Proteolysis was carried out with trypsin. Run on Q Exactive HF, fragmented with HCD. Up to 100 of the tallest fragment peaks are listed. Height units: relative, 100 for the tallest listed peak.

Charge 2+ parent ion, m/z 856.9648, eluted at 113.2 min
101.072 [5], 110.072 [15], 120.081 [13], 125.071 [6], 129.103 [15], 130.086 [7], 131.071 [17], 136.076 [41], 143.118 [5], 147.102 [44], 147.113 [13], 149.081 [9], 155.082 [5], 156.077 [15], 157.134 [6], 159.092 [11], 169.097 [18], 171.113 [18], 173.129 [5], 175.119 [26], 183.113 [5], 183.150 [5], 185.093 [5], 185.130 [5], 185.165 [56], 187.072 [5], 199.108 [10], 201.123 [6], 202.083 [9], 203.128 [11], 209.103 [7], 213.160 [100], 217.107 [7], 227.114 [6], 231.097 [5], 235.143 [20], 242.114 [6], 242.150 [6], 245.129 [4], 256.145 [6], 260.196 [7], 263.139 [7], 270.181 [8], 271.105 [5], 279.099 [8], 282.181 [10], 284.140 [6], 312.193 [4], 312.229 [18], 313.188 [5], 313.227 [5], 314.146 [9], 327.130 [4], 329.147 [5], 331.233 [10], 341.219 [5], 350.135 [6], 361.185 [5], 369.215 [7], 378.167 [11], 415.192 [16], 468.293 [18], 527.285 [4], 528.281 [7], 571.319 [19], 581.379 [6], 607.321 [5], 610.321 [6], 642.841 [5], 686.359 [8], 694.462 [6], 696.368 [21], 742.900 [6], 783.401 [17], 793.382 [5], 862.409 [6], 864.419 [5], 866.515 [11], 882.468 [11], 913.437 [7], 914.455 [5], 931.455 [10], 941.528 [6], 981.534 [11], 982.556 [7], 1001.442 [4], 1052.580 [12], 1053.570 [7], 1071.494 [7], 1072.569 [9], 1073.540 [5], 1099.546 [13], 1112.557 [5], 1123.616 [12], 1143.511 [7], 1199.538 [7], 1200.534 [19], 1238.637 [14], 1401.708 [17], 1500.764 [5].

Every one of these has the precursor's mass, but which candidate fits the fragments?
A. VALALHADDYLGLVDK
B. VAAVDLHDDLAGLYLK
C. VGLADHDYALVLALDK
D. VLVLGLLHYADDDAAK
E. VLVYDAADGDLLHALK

E fits best. How many b and y ions does each candidate match? 2 for A, 5 for B, 3 for C, 5 for D and 15 for E.

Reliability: 0.99
Marked peaks: imm(H) at 110.07; y1-H2O at 129.10; y1-NH3 at 130.09; imm(Y) at 136.08; y1 at 147.11; a2 at 185.17; b2 at 213.16; y2 at 260.20; b3 at 312.23; y3 at 331.23; internal YDA at 350.14; internal VYD at 378.17; y4 at 468.29; y5 at 581.38; y6 at 694.46; y8 at 866.52; y9 at 981.53; b10-H2O at 1001.44; y10 at 1052.58; y11 at 1123.62; y12 at 1238.64; y13 at 1401.71; y14 at 1500.76